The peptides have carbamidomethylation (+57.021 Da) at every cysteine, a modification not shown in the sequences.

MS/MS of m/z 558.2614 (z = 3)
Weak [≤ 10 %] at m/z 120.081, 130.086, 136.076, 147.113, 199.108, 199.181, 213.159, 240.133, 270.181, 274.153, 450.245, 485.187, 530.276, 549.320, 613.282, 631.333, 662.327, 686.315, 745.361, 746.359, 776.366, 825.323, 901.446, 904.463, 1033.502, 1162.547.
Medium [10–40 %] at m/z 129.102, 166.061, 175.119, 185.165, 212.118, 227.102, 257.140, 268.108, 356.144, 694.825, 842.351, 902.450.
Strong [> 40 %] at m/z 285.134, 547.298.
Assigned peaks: immonium F = 120.081, y1 = 175.119, internal PE-CO = 199.108, internal PE = 227.102, a2 = 257.140, y5²⁺ = 274.153, b2 = 285.134, internal PEE = 356.144, y4 = 450.245, internal PEEE = 485.187, y5-NH3 = 530.276, y5 = 547.298, internal PEEEK = 613.282, y6 = 662.327, y12-NH3²⁺ = 686.315, y12²⁺ = 694.825, y7 = 776.366, y8 = 904.463, y9 = 1033.502, y10 = 1162.547
Candidates, best first:
  FHPEEEKNDPGFAR [99%]
Calculated mass: 1671.7641 Da
Mass error: -1.1 ppm
Bond coverage: 9 of 13
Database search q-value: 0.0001
Neutral mass: 1671.762 Da

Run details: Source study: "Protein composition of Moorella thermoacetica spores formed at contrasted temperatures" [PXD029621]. Material from Moorella thermoacetica ATCC 39073 was analysed. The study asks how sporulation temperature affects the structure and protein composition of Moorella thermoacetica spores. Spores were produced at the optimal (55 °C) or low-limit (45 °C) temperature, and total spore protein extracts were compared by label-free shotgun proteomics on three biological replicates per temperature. Conditions of this sample: strain: ATCC 39073; material: spores; treatment: sporulation at 55 °C; medium: meat liver agar; extract: total spore protein extract. Protease: trypsin. Fragmentation: HCD; instrument: Exactive Plus.